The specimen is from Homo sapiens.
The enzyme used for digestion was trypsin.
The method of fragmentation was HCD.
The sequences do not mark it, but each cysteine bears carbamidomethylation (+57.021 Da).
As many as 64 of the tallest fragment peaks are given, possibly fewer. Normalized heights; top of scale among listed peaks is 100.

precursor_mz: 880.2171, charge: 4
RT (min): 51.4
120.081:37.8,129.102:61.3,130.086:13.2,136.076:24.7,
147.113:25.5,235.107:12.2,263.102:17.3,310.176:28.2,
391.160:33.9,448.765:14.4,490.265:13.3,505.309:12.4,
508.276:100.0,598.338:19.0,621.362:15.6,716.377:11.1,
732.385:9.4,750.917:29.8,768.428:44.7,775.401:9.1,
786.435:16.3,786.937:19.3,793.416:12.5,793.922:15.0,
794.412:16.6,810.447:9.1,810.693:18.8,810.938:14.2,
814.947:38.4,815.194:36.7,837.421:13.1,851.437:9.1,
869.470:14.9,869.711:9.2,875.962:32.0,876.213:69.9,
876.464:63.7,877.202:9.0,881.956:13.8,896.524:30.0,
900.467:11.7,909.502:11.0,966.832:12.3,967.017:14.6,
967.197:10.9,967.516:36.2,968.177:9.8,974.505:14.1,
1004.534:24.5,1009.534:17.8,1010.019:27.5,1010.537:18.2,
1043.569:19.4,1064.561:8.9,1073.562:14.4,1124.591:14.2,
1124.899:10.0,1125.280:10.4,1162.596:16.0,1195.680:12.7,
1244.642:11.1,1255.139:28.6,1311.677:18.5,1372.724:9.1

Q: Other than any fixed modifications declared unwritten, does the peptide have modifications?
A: None to report.

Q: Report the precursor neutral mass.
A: Neutral mass = 4 × (m/z − 1.00728) = 3516.839 Da.

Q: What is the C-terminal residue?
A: It is lysine (K).

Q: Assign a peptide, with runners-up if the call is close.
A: FDQLNIQRTQKKAFVDFNEGEIKFIPTYK, very high

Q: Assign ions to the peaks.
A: y(1) = 147.113 | y(2) = 310.176 | y(4) = 508.276 | y(5) = 621.362 | y(6) = 768.428 | y(7) = 896.524 | y(7)(2+) = 448.765 | y(8)(2+) = 505.309 | y(10) = 1195.680 | y(10)(2+) = 598.338 | y(13)(2+) = 793.416 | y(15)(2+) = 900.467 | y(18)(2+) = 1073.562 | y(24)(3+) = 967.516 | b(2) = 263.102 | b(3) = 391.160 | b(10) = 1244.642 | b(11) = 1372.724 | b(12)(2+) = 750.917 | b(13)(2+) = 786.435 | b(15)(2+) = 909.502 | b(16)(2+) = 967.017 | b(21)(2+) = 1255.139 | b(22)(2+) = 1311.677 | b(28)(3+) = 1124.591 | y(1)-H2O = 129.102 | y(1)-NH3 = 130.086 | y(4)-H2O = 490.265 | y(18)-H2O(2+) = 1064.561 | a(2) = 235.107 | parent-NH3(4+) = 875.962 | imm F = 120.081 | imm Y = 136.076 | b(13)(2+) isotope = 786.937 | y(13)(2+) isotope = 793.922 | parent-NH3(4+) isotope = 876.213 | parent-NH3(4+) 2nd isotope = 876.464